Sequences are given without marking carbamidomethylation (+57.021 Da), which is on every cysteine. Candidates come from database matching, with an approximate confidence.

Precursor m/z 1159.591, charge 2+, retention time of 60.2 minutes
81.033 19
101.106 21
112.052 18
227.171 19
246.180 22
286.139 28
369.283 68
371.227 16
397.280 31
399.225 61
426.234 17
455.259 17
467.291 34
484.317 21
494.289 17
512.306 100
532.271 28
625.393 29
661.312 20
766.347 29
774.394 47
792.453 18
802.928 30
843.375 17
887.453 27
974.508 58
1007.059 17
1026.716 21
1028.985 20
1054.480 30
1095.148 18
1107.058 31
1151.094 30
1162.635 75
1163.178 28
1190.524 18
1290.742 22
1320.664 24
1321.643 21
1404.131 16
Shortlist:
1) IIGIDLGTTNSCVSILEN(deam)GNVK: low, 45%
2) IIGIDLGTTNSCVSILENGN(deam)VK: low, 40%
These differ only in where the modification sits.
Protein's organism: Pseudomonas taiwanensis
Ion assignments for the first candidate: 101.106 = immonium K, 227.171 = b2, 246.180 = y2, 286.139 = int(GID), 369.283 = a4, 397.280 = b4, 399.225 = int(IGID), 494.289 = b5-H2O, 512.306 = b5, 532.271 = y5, 625.393 = b6, 661.312 = y6, 774.394 = y7, 974.508 = y9, 1151.094 = prec-NH3^2+, 1320.664 = y12

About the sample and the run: Sample: Pseudomonas taiwanensis. The study tests whether the three respiratory-chain NADH dehydrogenases of the obligate aerobe Pseudomonas taiwanensis are essential, and how knocking out their genes affects physiology and metabolism. Proteomes of wild type and knockout strains were sampled at early, mid and late exponential growth. Recorded for this sample: strain: VLB120; material: cells. Protease for the digest: trypsin. Tandem mass spectra were obtained on 6550 iFunnel Q-TOF LC/MS.